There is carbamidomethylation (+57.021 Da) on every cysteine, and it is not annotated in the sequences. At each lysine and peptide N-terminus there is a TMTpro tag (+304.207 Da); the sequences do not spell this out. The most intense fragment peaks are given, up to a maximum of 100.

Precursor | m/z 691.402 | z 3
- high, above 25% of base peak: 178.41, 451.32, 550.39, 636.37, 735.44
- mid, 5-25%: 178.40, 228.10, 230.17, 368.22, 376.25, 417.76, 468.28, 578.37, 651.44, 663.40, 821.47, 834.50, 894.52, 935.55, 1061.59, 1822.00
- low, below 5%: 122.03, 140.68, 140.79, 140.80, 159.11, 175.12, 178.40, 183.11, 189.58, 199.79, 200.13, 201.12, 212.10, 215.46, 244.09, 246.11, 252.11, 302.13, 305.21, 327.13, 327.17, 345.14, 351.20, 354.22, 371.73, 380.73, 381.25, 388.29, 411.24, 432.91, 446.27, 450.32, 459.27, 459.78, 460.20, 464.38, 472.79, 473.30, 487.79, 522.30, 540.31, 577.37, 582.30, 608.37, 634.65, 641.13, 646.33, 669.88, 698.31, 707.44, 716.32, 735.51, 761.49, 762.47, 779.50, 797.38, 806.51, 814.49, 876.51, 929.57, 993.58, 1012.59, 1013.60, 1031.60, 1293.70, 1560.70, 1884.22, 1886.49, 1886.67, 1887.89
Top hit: APYVVTGSVDQTVK 99%
Molecular formula: C81[13C]14H156N18[15N]4O28
Intensity explained: 50%
Backbone bonds with an ion: 12 of 13
From protein: Platelet-activating factor acetylhydrolase IB subunit beta (PAFAH1B1, P43034)
Termini: one end was not made by the enzyme
Peak annotations: 451.32 y1; 550.39 y2; 651.44 y3; 779.50 y4; 894.52 y5; 993.58 y6; 376.25 b1; 473.30 b2; 636.37 b3; 735.44 b4; 834.50 b5; 935.55 b6; 1293.70 b10; 761.49 y4-H2O; 762.47 y4-NH3; 381.25 y4-H2O^2+; 876.51 y5-H2O; 1061.59 b8-H2O; 608.37 a3; 707.44 a4; 806.51 a5; 183.11 VT-H2O internal; 201.12 VT internal; 228.10 TGS-H2O internal; 244.09 DQ internal; 246.11 TGS internal; 302.13 SVD internal; 327.13 DQT-H2O internal; 345.14 DQT internal; 305.21 tag ion

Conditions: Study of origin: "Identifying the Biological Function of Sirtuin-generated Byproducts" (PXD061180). The sample material stems from Homo sapiens. Recorded for this sample: strain: HCT116; material: cell lysate; extract: soluble fraction after 48-58 °C heat gradient; multiplexed treatments: water control, O-acetyl-ADP-ribose, ADP-ribose, nicotinamide, NAD, AMP (1 mM each). Enzyme used for proteolysis: trypsin. Acquired on Orbitrap Fusion Lumos with HCD.